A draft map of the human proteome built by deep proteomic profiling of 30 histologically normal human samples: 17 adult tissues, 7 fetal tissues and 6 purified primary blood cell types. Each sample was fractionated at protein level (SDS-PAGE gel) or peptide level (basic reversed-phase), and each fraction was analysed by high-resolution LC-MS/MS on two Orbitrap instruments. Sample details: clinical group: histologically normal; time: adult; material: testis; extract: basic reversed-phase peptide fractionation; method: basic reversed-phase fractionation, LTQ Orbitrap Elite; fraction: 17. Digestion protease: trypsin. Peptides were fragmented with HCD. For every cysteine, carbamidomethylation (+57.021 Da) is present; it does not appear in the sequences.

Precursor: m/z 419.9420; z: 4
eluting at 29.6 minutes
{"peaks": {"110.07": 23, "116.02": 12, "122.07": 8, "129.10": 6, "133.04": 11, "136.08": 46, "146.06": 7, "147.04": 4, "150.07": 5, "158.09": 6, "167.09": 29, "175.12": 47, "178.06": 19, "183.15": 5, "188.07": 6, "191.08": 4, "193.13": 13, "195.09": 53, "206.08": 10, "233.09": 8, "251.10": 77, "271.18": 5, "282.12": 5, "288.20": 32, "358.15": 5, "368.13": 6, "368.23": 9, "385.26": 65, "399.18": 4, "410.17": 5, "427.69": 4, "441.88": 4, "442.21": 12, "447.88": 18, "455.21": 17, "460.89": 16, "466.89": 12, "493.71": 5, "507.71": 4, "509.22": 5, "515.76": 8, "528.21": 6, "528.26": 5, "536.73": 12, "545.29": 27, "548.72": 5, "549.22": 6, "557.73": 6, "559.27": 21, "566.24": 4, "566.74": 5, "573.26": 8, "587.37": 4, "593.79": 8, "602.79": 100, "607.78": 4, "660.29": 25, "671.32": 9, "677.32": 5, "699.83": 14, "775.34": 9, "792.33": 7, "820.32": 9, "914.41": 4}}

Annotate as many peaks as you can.
602.79 [y10 2+] | 251.10 [a2] | 385.26 [y3] | 195.09 [internal GH] | 175.12 [y1] | 136.08 [imm(Y)] | 288.20 [y2] | 167.09 [internal GH-CO] | 545.29 [y4] | 110.07 [imm(H)] | 559.27 [y9 2+] | 447.88 [y11 3+] | 699.83 [y12 2+] | 193.13 [y3 2+] | 466.89 [y12 3+] | 133.04 [imm(C(cam))] | 368.23 [y3-NH3] | 671.32 [y11 2+] | 775.34 [y6] | 515.76 [y8 2+] | 593.79 [y10-H2O 2+] | 158.09 [y1-NH3] | 557.73 [b10-H2O 2+] | 509.22 [b9 2+] | 282.12 [internal GHS] | 528.26 [y4-NH3] | 271.18 [y2-NH3] | 358.15 [internal YGH] | 566.74 [b10 2+] | 914.41 [y7-NH3]

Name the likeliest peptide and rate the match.
* DYGHSSVRDDCPLR, probability 99%

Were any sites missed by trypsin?
1 in total, after R8.